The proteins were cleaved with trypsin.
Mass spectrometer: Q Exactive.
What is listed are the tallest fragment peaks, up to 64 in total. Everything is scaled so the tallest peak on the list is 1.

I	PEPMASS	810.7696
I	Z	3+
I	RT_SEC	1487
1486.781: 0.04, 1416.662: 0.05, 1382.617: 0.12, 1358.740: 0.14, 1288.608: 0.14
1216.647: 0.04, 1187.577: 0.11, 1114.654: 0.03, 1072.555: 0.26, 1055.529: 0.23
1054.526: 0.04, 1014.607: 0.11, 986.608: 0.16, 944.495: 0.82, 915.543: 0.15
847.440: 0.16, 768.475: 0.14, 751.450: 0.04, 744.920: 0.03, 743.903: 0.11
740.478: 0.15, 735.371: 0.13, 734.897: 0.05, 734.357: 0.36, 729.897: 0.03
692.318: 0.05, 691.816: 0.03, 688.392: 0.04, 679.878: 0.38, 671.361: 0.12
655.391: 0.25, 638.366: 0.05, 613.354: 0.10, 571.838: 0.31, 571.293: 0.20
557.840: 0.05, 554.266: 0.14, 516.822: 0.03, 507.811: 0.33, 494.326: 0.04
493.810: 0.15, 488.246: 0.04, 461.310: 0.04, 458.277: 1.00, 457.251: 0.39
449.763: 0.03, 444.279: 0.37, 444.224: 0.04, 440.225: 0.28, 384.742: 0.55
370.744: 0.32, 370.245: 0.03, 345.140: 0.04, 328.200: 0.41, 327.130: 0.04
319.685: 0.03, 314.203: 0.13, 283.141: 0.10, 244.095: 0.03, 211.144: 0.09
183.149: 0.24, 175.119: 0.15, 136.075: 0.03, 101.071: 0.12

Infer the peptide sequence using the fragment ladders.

Precursor (3+) at m/z 810.7696: neutral mass 2429.287 Da.

y ladder as read from the C-terminus, with water plus a proton (19.018) as the base:
y1 175.119: +156.101 = R
y(n) 457.251: +282.132 = a gap, left open
y(n) 571.293: +114.042 = N
y(n) 734.357: +163.064 = Y
y(n) 847.440: +113.083 = L/I
y(n) 944.495: +97.055 = P
y(n) 1072.555: +128.060 = Q
y(n) 1187.577: +115.022 = D
y(n) 1288.608: +101.031 = T
y(n) 1416.662: +128.054 = Q
MH+ minus the last y ion: 1013.63 = a gap, left open

b series (read from the N-terminus; start 1.007, a proton):
b1 461.310: +460.303 = R with the terminal +304.21
b3 655.391: +194.081 = a gap consistent with G + H
b4 768.475: +113.084 = L/I
b5 915.543: +147.068 = F
b6 1014.607: +99.064 = V
b(n) 1358.740: +344.133 = a gap, left open
b(n) 1486.781: +128.041 = Q

These singly charged ions give only part of the sequence: (+304.21)-R<gap 194.081>LFVQTDQPLYN<gap 282.132>R. Leu and Ile weigh the same, so both are written L.

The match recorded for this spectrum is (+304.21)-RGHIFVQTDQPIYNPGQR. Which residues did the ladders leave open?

GH accounts for the 194.081 gap (calc. 194.080).
PGQ accounts for the 282.132 gap (calc. 282.133).
Whole peptide: calculated 2429.287 Da, measured 2429.287.

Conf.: 99%
Annotated peaks: imm Q (101.071) | imm Y (136.075) | y1 (175.119) | int PI-CO (183.149) | int PI (211.144) | int PGQ (283.141) | b3-NH3^2 (319.685) | int QTD-H2O (327.130) | b3^2 (328.200) | int QTD (345.140) | b4^2 (384.742) | y4-NH3 (440.225) | b5-NH3^2 (449.763) | y4 (457.251) | b5^2 (458.277) | b1 (461.310) | int PIYN (488.246) | b6^2 (507.811) | y5-NH3 (554.266) | y5 (571.293) | b7^2 (571.838) | b8-H2O^2 (613.354) | b3-NH3 (638.366) | b3 (655.391) | b9-NH3^2 (671.361) | b9^2 (679.878) | y6 (734.357) | b10-H2O^2 (734.897) | a4 (740.478) | b10^2 (743.903) | b4-NH3 (751.450) | b4 (768.475) | y7 (847.440) | b5 (915.543) | y8 (944.495) | b6 (1014.607) | y9-NH3 (1055.529) | y9 (1072.555) | y10 (1187.577) | y11 (1288.608) | b9 (1358.740) | y12 (1416.662) | b10 (1486.781)